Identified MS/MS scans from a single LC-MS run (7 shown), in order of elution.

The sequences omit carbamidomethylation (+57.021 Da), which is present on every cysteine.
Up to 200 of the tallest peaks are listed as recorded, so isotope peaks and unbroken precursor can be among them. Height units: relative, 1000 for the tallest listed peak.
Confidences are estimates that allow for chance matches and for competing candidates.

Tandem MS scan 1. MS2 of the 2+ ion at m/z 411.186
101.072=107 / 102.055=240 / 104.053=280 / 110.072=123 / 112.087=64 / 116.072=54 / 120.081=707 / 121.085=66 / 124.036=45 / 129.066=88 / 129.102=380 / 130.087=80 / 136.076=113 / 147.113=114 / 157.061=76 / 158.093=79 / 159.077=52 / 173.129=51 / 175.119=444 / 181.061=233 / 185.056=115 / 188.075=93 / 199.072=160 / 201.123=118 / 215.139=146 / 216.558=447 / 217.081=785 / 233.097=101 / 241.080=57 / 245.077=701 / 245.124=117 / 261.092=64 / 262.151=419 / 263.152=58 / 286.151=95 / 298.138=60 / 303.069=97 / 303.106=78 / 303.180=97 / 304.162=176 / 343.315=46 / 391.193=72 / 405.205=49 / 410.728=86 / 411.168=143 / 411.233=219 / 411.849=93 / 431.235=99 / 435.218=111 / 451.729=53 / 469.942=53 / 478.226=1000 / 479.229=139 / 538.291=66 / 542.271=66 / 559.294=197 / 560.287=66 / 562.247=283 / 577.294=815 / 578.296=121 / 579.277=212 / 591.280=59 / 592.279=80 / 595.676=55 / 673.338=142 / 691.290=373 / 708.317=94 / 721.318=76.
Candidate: DEVSESR
Confidence in the match: 99%
Competing matches: none in contention
Share of listed intensity explained: 41%; Species: Homo sapiens; Measured neutral mass: 820.357 Da; Stretches of unproven order: D1-E2
Peaks accounted for: imm E (102.06) | imm R-NH3 (112.09) | y(1)-NH3 (158.09) | y(1) (175.12) | a(2) (217.08) | b(2) (245.08) | y(2)-NH3 (245.12) | y(2) (262.15) | y(2) 13C (263.15) | y(3) (391.19) | y(4) (478.23) | y(4) 13C (479.23) | y(5) (577.29) | y(5) 13C (578.30)

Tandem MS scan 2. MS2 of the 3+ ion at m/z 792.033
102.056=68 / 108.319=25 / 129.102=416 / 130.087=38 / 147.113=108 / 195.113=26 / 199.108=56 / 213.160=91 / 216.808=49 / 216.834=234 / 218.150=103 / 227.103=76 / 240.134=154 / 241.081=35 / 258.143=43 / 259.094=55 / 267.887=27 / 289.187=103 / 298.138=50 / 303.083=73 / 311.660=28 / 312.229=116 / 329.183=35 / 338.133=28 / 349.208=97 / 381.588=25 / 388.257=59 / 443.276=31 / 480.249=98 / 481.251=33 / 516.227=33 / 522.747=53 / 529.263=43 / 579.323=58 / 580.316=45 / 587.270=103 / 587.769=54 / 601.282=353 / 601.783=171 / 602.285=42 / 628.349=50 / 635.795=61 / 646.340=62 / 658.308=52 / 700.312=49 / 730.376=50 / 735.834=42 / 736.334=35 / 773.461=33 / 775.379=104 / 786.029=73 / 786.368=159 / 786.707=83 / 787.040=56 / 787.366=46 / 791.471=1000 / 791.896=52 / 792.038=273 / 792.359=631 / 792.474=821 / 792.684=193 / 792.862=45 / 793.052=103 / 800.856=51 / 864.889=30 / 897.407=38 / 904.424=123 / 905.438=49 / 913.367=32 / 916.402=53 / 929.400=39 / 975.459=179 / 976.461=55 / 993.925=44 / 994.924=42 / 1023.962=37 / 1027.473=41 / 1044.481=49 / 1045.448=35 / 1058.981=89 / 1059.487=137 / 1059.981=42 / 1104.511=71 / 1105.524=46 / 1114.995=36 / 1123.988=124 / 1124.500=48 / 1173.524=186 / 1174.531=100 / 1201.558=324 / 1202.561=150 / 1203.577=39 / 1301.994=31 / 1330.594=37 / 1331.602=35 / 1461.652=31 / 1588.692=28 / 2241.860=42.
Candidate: KEAAEEKEEEPEAEEEEVAAK
Confidence in the match: 99%
Competing matches: none in contention
Share of listed intensity explained: 49%; Species: Homo sapiens; Measured neutral mass: 2373.077 Da; Stretches of unproven order: K1-E2, A4-E5
Peaks accounted for: imm E (102.06) | y(1)-H2O (129.10) | y(1)-NH3 (130.09) | y(1) (147.11) | int(EP-CO) (199.11) | y(2) (218.15) | int(EP) (227.10) | b(2)-H2O (240.13) | int(EE-H2O) (241.08) | b(2) (258.14) | int(EE) (259.09) | y(3) (289.19) | int(PEA) (298.14) | b(3) (329.18) | y(4) (388.26) | int(EEKE) (516.23) | b(9)(2+) (522.75) | b(5) (529.26) | b(10)(2+) (587.27) | b(10)(2+) 13C (587.77) | y(11)(2+) (601.28) | y(11)(2+) 13C (601.78) | y(11)(2+) 13C2 (602.29) | b(11)(2+) (635.80) | y(6) (646.34) | b(6) (658.31) | b(12)(2+) (700.31) | b(13)(2+) (735.83) | b(13)(2+) 13C (736.33) | y(7) (775.38) | p-H2O(3+) (786.03) | p-NH3(3+) (786.37) | p-NH3(3+) 13C (786.71) | p-NH3(3+) 13C2 (787.04) | b(15)(2+) (864.89) | y(8) (904.42) | b(16)(2+) (929.40) | y(9) (975.46) | y(9) 13C (976.46) | b(17)(2+) (993.93) | b(9)-NH3 (1027.47) | b(9) (1044.48) | y(19)(2+) (1058.98) | y(19)(2+) 13C (1059.49) | y(19)(2+) 13C2 (1059.98) | y(10) (1104.51) | y(10) 13C (1105.52) | y(20)-NH3(2+) (1115.00) | b(10) (1173.52) | b(10) 13C (1174.53) | y(11) (1201.56) | y(11) 13C (1202.56) | y(12) (1330.59) | y(12) 13C (1331.60) | y(14) (1588.69)

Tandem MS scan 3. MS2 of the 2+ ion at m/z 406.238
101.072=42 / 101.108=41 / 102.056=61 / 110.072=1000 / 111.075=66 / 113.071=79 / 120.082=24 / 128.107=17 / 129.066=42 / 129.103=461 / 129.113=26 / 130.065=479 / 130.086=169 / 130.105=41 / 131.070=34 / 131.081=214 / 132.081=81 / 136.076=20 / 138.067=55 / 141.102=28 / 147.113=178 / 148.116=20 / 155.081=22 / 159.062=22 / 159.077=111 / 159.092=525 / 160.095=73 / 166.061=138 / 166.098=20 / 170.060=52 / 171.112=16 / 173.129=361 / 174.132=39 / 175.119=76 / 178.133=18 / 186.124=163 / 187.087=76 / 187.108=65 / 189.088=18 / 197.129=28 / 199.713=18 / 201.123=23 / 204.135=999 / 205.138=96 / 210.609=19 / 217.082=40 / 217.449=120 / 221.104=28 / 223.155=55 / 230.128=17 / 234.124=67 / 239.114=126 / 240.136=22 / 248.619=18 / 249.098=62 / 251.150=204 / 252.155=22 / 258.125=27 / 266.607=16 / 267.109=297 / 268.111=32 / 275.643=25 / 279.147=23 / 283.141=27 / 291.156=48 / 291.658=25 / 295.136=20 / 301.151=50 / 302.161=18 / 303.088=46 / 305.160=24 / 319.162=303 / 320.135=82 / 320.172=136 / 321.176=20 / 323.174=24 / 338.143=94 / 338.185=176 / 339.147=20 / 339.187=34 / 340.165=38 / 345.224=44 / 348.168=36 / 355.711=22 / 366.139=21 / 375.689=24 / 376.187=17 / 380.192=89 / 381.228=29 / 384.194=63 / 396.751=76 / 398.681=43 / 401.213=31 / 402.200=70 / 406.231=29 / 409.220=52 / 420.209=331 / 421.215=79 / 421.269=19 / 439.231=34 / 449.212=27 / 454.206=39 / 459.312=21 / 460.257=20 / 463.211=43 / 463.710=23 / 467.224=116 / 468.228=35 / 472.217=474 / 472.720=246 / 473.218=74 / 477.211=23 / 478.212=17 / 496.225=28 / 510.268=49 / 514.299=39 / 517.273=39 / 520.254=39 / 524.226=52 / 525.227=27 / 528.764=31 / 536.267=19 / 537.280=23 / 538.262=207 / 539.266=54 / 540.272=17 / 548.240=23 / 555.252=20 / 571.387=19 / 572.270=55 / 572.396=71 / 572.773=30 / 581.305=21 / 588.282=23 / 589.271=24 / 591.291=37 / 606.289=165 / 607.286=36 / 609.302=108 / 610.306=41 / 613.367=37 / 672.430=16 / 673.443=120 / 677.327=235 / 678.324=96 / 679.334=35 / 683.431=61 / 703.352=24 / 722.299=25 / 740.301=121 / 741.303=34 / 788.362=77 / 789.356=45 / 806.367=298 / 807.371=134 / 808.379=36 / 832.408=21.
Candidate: TPVLPER
Confidence in the match: 90%
Competing matches: none in contention
Share of listed intensity explained: 3%; Species: Homo sapiens; Measured neutral mass: 810.461 Da; Stretches of unproven order: P5-E6
Peaks accounted for: imm E (102.06) | imm R (129.11) | a(2) (171.11) | y(1) (175.12) | y(6)(2+) (355.71) | y(3)-NH3 (384.19) | y(3) (401.21) | y(4) (514.30) | y(5) (613.37)

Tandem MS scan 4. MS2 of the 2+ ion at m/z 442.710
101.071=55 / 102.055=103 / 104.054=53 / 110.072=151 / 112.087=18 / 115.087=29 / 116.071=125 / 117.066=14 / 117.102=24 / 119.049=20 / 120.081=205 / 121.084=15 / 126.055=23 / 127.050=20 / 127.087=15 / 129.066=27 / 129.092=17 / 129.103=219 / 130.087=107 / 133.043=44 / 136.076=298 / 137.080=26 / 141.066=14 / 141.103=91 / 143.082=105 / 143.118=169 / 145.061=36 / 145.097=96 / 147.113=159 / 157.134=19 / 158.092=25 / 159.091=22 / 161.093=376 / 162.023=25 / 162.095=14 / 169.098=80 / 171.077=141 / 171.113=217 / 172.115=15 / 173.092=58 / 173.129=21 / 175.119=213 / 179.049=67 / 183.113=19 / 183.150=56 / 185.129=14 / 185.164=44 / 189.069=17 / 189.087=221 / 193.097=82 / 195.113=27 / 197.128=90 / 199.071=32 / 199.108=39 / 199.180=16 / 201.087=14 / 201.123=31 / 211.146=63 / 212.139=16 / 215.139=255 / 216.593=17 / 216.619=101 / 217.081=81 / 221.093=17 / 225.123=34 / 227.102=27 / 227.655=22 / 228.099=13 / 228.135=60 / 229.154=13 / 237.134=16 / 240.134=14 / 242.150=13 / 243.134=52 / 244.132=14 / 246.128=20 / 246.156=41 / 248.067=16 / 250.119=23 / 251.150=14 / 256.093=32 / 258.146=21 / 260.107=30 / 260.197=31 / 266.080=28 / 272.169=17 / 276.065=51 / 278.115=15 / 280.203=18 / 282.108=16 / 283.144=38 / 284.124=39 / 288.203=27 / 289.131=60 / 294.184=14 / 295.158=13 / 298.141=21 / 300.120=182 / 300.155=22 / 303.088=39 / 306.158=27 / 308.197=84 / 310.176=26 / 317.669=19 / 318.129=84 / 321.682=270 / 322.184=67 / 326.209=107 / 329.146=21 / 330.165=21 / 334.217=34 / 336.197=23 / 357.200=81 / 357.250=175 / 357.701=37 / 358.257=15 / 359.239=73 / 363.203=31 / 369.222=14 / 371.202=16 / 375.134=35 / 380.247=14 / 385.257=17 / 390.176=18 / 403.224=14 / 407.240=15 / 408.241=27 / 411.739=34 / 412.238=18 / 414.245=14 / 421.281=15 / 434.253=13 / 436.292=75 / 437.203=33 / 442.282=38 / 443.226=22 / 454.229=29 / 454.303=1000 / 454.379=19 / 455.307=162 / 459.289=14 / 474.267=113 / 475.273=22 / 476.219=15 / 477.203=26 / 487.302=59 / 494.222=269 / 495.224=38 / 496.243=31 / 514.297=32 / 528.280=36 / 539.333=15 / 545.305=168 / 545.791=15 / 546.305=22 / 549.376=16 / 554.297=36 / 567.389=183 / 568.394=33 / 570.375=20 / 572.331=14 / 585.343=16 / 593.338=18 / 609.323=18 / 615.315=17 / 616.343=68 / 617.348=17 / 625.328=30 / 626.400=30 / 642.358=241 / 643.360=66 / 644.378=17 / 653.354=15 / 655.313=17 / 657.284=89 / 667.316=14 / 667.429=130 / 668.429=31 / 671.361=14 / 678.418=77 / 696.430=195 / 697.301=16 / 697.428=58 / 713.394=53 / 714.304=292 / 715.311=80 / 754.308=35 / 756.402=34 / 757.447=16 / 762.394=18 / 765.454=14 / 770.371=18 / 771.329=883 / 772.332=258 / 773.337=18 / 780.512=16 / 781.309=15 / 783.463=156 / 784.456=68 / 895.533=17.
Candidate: LGGYGMMR
Confidence in the match: 99%
Competing matches: none in contention
Share of listed intensity explained: 24%; Species: Homo sapiens; Measured neutral mass: 883.405 Da; Stretches of unproven order: none
Peaks accounted for: imm M (104.05) | imm R-NH3 (112.09) | imm Y (136.08) | imm Y 13C (137.08) | a(2) (143.12) | y(1)-NH3 (158.09) | b(2) (171.11) | b(2) 13C (172.12) | y(1) (175.12) | b(3) (228.14) | int(GGY) (278.12) | y(2)-NH3 (289.13) | y(2) (306.16) | y(5)(2+) (329.15) | y(3) (437.20) | y(4) (494.22) | y(4) 13C (495.22) | y(5) (657.28) | y(6) (714.30) | y(6) 13C (715.31) | y(7)-NH3 (754.31) | y(7) (771.33) | y(7) 13C (772.33) | y(7) 13C2 (773.34)

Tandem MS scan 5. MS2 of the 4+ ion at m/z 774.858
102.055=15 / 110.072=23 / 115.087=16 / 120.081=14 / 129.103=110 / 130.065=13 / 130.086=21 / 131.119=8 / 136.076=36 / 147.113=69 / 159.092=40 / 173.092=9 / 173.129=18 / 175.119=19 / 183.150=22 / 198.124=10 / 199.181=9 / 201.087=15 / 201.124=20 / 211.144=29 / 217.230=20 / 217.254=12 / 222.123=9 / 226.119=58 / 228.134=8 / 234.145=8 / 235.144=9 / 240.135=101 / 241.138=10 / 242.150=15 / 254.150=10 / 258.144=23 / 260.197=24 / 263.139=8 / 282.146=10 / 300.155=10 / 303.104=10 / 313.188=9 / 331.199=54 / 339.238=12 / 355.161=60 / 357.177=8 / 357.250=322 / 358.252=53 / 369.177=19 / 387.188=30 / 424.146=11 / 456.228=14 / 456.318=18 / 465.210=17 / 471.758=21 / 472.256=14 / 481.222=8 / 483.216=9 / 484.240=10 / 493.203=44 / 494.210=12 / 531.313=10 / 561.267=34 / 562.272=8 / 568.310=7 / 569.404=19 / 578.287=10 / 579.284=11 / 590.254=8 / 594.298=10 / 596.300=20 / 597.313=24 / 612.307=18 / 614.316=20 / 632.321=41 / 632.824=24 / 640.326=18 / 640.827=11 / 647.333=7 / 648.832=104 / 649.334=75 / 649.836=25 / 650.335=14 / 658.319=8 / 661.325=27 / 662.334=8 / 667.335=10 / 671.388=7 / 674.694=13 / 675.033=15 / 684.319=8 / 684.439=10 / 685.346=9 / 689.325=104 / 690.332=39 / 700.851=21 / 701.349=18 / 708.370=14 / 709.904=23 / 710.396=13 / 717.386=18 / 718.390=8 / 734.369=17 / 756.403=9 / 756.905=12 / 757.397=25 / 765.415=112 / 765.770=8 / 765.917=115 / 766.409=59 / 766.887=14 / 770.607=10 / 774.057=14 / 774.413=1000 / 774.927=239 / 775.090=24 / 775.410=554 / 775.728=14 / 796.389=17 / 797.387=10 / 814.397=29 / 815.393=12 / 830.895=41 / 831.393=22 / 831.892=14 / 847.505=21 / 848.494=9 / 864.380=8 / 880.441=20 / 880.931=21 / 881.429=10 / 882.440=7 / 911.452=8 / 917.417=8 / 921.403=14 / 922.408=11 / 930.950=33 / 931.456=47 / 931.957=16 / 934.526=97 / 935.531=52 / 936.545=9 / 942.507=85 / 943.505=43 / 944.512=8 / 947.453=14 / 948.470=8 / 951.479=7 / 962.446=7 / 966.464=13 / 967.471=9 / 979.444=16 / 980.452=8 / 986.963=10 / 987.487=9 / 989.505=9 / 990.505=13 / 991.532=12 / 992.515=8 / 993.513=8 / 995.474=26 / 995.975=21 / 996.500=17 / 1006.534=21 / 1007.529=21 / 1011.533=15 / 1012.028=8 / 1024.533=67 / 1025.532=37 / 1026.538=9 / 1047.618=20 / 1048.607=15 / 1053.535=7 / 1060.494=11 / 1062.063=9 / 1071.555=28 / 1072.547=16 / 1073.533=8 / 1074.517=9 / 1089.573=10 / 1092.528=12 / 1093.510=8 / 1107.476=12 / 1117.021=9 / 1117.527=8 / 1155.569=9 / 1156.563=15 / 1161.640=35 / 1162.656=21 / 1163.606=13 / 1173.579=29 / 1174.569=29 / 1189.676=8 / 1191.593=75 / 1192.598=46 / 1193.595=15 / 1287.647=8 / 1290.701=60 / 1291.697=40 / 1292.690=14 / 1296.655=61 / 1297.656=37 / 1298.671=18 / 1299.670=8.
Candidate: KEFGDTGEGWETVEMHPAYTEEELRR
Confidence in the match: 90%
Competing matches: none in contention
Share of listed intensity explained: 11%; Species: Homo sapiens; Measured neutral mass: 3095.403 Da; Stretches of unproven order: K1-E2, F3-E8, T12-V13, E14-M15, P17-R25
Peaks accounted for: imm E (102.06) | imm H (110.07) | imm F (120.08) | imm Y (136.08) | imm W (159.09) | y(1) (175.12) | b(2)-H2O (240.14) | b(2)-H2O 13C (241.14) | b(2) (258.14) | y(10)(2+) (632.32) | y(10)(2+) 13C (632.82) | y(11)(2+) (700.85) | p-NH3(4+) (770.61) | y(6)-NH3 (814.40) | y(13)(2+) (830.90) | y(13)(2+) 13C (831.39) | y(13)(2+) 13C2 (831.89) | b(8) (864.38) | b(9) (921.40) | b(9) 13C (922.41) | y(15)(2+) (930.95) | y(15)(2+) 13C (931.46) | y(15)(2+) 13C2 (931.96) | y(16)-NH3(2+) (986.96) | y(16)(2+) (995.47) | y(16)(2+) 13C (995.98) | b(10) (1107.48) | y(18)(2+) (1117.02) | y(18)(2+) 13C (1117.53)
Another precursor seems to contribute: EKENLSYDLVPLK, 2+, precursor 774.42. Ions: y(1) (147.11) | y(2) (260.20) | y(3) (357.25) | b(3) (387.19) | y(4) (456.32) | y(5) (569.40) | b(5) (614.32) | b(6) (701.35) | y(8) (934.53) | b(8) (979.44) | y(9) (1047.62) | b(9) (1092.53) | b(10) (1191.59) | y(11) (1290.70)

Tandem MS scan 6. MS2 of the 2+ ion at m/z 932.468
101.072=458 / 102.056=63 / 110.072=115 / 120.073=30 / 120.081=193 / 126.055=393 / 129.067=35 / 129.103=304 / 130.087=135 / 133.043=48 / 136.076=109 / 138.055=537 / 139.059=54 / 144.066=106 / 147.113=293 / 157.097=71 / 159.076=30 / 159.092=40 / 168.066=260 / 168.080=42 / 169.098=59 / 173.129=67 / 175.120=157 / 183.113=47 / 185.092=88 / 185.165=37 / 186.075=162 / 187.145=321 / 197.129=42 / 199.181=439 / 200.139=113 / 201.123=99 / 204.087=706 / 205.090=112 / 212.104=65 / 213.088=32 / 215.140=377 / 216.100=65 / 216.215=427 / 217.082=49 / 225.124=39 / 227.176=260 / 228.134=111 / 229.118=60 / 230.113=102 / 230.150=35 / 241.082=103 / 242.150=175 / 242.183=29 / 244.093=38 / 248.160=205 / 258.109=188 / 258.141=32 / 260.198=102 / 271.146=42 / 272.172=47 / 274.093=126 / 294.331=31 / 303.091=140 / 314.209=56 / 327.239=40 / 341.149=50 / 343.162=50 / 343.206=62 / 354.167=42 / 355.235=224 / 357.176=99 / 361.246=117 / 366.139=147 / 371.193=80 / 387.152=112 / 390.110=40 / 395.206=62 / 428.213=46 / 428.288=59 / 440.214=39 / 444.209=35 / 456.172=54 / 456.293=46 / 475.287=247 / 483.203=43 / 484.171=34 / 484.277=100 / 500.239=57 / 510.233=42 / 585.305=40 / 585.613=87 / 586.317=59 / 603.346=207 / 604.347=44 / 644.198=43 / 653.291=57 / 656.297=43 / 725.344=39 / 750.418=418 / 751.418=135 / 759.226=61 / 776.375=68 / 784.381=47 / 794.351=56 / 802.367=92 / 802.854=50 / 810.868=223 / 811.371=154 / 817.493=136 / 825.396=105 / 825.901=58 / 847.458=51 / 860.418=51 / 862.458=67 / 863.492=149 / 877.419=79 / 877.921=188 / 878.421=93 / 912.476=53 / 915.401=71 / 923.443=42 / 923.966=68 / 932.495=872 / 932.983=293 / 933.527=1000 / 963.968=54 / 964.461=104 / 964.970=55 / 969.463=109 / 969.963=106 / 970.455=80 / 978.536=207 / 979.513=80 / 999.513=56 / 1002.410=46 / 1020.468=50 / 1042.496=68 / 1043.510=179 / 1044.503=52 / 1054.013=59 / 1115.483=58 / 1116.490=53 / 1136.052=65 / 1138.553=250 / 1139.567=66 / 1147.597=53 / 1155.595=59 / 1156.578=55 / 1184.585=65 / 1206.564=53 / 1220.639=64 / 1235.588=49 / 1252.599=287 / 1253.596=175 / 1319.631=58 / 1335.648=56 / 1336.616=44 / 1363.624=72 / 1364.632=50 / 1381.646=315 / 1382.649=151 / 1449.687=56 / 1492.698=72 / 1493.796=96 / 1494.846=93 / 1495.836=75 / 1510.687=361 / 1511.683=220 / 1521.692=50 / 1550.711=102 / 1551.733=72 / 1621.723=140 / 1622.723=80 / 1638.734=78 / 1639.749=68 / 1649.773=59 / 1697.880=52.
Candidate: TIVTNEYMKDDFFIK
Confidence in the match: 99%
Competing matches: none in contention
Share of listed intensity explained: 14%; Species: Homo sapiens; Measured neutral mass: 1862.921 Da; Stretches of unproven order: T1-I2, E6-Y7, D10-F13
Peaks accounted for: imm E (102.06) | imm F (120.08) | y(1)-H2O (129.10) | y(1)-NH3 (130.09) | imm Y (136.08) | y(1) (147.11) | a(2) (187.15) | b(2)-H2O (197.13) | b(2) (215.14) | y(2) (260.20) | b(3) (314.21) | y(11)(2+) (725.34) | y(6) (784.38) | b(13)-NH3(2+) (794.35) | b(13)(2+) (802.85) | y(13)(2+) (825.40) | y(13)(2+) 13C (825.90) | y(7) (912.48) | p-H2O(2+) (923.44) | p-NH3(2+) (923.97) | y(8) (1043.51) | y(10) (1335.65) | y(11) (1449.69) | y(12) (1550.71) | y(13) (1649.77)
Another precursor seems to contribute: GVEGSDYINASFIDGYR, 2+, precursor 931.93. Ions: b(2) (157.10) | y(1) (175.12) | b(4) (343.16) | y(3) (395.21) | y(4) (510.23) | y(9) (1042.50)

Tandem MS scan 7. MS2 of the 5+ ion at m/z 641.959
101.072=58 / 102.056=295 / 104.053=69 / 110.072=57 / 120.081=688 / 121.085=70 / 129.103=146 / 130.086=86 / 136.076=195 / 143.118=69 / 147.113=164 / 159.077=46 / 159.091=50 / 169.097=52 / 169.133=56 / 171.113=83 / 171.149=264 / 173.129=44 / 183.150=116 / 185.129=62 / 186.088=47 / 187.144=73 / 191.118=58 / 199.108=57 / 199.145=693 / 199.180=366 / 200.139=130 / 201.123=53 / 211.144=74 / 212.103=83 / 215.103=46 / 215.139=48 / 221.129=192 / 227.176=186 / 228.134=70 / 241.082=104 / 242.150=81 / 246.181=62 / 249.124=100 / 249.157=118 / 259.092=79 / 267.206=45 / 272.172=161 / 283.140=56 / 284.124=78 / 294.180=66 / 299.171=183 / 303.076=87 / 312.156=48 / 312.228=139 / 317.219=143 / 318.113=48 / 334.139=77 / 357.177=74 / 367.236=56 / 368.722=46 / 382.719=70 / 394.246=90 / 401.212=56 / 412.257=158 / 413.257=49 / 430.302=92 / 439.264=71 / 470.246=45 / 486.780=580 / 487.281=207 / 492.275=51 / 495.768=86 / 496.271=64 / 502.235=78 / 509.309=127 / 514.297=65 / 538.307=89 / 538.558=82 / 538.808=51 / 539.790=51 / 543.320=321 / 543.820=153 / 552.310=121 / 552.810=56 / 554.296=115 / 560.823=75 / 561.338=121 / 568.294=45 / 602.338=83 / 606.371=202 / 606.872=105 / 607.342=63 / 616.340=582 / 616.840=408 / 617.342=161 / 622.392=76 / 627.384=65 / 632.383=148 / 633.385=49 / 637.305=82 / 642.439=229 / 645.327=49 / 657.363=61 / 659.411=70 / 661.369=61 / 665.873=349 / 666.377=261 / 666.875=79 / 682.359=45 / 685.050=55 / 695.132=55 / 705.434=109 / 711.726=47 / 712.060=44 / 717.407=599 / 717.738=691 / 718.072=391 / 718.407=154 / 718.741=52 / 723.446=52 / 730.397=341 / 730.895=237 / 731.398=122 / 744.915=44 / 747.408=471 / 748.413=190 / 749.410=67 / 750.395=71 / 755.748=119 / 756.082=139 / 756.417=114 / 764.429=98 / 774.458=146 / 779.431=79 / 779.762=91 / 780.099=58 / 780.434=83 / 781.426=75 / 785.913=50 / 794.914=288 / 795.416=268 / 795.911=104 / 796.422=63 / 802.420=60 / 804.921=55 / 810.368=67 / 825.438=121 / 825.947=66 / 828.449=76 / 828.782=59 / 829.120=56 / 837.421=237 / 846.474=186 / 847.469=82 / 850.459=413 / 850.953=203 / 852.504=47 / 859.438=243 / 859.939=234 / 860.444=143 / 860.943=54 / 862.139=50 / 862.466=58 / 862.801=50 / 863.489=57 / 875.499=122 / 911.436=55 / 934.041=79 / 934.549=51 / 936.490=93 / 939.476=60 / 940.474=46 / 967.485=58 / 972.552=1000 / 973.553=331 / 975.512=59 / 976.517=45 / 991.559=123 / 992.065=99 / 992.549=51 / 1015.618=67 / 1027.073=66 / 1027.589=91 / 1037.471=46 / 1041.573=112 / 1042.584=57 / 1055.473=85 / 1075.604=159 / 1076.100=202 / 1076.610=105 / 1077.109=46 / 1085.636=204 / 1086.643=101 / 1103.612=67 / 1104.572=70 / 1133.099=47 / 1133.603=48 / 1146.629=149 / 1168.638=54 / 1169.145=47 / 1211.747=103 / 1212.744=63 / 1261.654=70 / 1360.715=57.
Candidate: QGLLPLTFADPADYNKIHPVDKLTIQGLK
Confidence in the match: 98%
Competing matches: none in contention
Share of listed intensity explained: 29%; Species: Homo sapiens; Measured neutral mass: 3204.759 Da; Stretches of unproven order: Q1-G2, N15-H18, P19-V20, D21-L23, T24-Q26, G27-L28
Peaks accounted for: a(1) (101.07) | imm H (110.07) | imm F (120.08) | imm F 13C (121.09) | y(1)-H2O (129.10) | y(1)-NH3 (130.09) | imm Y (136.08) | y(1) (147.11) | b(2) (186.09) | int(ADP) (284.12) | b(3) (299.17) | int(PVD) (312.16) | y(3) (317.22) | int(FAD) (334.14) | b(4)-H2O (394.25) | b(4) (412.26) | b(4) 13C (413.26) | b(5)-NH3 (492.28) | b(5) (509.31) | y(11)(2+) (606.37) | y(11)(2+) 13C (606.87) | b(6) (622.39) | int(PLTFAD) (645.33) | y(6) (659.41) | y(17)(3+) (661.37) | y(18)(3+) (685.05) | b(7)-H2O (705.43) | y(19)(3+) (717.41) | y(19)(3+) 13C (717.74) | y(19)(3+) 13C2 (718.07) | y(19)(3+) 13C3 (718.41) | b(7) (723.45) | y(20)(3+) (755.75) | y(20)(3+) 13C (756.08) | y(20)(3+) 13C2 (756.42) | y(21)(3+) (779.43) | y(21)(3+) 13C (779.76) | y(21)(3+) 13C2 (780.10) | y(21)(3+) 13C3 (780.43) | y(22)(3+) (828.45) | y(22)(3+) 13C (828.78) | y(22)(3+) 13C2 (829.12) | y(15)(2+) (852.50) | y(23)(3+) (862.14) | y(23)(3+) 13C (862.47) | y(23)(3+) 13C2 (862.80) | y(16)(2+) (934.04) | y(16)(2+) 13C (934.55) | y(17)(2+) (991.56) | y(17)(2+) 13C (992.07) | y(9) (1015.62) | y(18)(2+) (1027.07) | y(19)(2+) (1075.60) | y(19)(2+) 13C (1076.10) | y(19)(2+) 13C2 (1076.61) | y(19)(2+) 13C3 (1077.11) | y(21)(2+) (1168.64) | y(21)(2+) 13C (1169.15) | y(11) (1211.75) | y(11) 13C (1212.74)
Another precursor seems to contribute: VVLPTFILEPR, 2+, precursor 642.39. Ions: b(2) (199.15) | y(2) (272.17) | b(3) (312.23) | y(3) (401.21) | y(4) (514.30) | y(5) (627.38) | y(7) (875.50) | y(8) (972.55) | y(9) (1085.64)

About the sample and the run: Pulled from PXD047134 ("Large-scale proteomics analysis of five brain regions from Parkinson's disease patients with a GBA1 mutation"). Species of origin: Homo sapiens. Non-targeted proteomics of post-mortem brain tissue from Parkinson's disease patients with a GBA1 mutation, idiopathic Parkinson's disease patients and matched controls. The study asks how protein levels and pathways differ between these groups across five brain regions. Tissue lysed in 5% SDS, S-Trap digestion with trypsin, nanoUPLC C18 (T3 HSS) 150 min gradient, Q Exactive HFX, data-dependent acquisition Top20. The sample: material: brain tissue; clinical group: idiopathic Parkinson's disease. Protease: trypsin. MS2 fragmentation method: HCD.